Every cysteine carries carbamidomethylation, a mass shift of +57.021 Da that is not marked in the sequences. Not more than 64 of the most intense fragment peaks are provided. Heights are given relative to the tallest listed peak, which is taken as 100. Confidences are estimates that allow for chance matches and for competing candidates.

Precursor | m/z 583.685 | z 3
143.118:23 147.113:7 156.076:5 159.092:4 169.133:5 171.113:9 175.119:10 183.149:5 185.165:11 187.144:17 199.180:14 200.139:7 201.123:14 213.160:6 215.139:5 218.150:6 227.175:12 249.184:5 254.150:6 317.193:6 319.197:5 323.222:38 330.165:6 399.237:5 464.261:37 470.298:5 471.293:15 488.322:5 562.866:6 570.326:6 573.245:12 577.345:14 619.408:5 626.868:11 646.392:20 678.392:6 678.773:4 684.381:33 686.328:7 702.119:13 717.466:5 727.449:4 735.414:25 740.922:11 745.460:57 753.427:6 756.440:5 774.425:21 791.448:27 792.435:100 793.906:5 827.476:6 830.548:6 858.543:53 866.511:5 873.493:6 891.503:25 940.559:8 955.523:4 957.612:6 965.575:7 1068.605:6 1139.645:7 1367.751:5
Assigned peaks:
  175.119 y1
  185.165 int. IV-CO
  187.144 int. TI-CO
  201.123 int. VT
  213.160 int. IV
  215.139 int. TI
  317.193 y3
  464.261 y4
  471.293 b4-NH3
  488.322 b4
  577.345 y5
  646.392 b6
  678.392 y6
  717.466 a7
  727.449 b7-H2O
  735.414 y7
  745.460 b7
  774.425 y8-H2O
  792.435 y8
  830.548 a8
  858.543 b8
  873.493 y9-H2O
  891.503 y9
  957.612 b9
Shortlist:
* KFIVTGVLVGGTIFAAR [firm]
Elemental formula: C83H137N21O20; Theoretical neutral mass: 1748.0349 Da; Bond coverage: 11 of 16; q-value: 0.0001; Neutral mass: 1748.033 Da; Order taken from the database: K1-V4, T5-G6

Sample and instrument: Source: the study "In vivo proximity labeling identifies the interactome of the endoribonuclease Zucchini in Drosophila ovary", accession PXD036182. Taxon: Drosophila melanogaster. Recorded for this sample: material: ovary; genotype: transgenic Zucchini-TurboID; treatment: bait: Zucchini-TurboID; extract: streptavidin-enriched biotinylated peptides. Digestion was done with trypsin. Instrument and fragmentation method: Orbitrap Eclipse, HCD.